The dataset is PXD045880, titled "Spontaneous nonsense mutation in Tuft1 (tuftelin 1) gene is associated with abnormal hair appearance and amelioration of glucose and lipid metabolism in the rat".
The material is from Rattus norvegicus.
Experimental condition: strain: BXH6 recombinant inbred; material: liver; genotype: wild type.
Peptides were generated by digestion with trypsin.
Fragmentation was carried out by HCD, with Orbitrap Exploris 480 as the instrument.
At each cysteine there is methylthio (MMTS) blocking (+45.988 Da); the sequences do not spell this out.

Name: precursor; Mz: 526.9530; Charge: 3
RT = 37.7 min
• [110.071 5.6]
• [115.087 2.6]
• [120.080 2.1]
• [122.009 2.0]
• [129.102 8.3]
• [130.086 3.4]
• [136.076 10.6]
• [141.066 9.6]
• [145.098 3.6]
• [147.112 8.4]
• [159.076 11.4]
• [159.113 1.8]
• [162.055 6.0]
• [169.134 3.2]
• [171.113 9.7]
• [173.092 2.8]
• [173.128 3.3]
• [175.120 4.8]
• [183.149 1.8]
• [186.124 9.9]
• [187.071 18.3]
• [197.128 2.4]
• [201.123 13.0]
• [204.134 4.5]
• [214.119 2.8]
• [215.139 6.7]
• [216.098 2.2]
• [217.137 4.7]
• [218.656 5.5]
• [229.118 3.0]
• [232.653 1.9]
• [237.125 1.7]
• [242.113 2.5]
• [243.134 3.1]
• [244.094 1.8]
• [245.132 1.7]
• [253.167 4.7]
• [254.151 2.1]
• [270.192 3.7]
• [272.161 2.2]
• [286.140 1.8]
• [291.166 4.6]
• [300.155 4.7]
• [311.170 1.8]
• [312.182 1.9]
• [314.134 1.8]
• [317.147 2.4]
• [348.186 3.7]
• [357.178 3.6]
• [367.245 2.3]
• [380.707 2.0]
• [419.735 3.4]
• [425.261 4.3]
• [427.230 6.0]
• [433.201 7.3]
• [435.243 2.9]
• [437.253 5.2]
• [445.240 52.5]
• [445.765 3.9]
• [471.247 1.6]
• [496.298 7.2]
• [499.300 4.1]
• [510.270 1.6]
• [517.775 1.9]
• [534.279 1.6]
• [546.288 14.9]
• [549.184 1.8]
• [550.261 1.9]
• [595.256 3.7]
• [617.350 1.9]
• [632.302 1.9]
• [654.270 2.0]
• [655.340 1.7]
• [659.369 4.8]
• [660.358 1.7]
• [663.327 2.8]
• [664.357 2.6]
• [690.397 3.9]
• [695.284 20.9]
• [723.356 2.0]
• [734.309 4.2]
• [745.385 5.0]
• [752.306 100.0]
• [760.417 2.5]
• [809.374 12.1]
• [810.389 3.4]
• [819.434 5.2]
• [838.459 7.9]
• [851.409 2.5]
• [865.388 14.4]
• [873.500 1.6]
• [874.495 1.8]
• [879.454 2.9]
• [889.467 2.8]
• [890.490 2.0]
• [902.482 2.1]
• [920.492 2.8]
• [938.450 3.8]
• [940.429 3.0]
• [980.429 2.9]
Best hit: LRPPPEETYALHR 90%
Mods: none; Molecular formula: C71H111N21O20; Calculated mass: 1577.8314 Da; Mass error: +3.6 ppm; Bond coverage: 10 of 12; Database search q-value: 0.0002; Measured neutral mass: 1577.837 Da; Stretches of unproven order: L1-R2, P5-E6
Ions assigned:
175.120  y1 +R
312.182  y2 +H
425.261  y3 +L
496.298  y4 +A
659.369  y5 +Y
760.417  y6 +T
380.707  y6++
889.467  y7 +E
655.340  y11++
270.192  b2 +LR
367.245  b3 +P
232.653  b4++ +P
690.397  b6 +PE
819.434  b7 +E
920.492  b8 +T
253.167  b2-NH3
902.482  b8-H2O
110.071  immonium H
136.076  immonium Y
Another precursor seems to contribute: ADIGCTPGSGK/2 at m/z 526.23, with y1 147.112, b2 187.071, y2 204.134, y3 291.166, b3 300.155, y4 348.186, b4 357.178, y5 445.240, y6 546.288, y7 695.284, y8 752.306, y9 865.388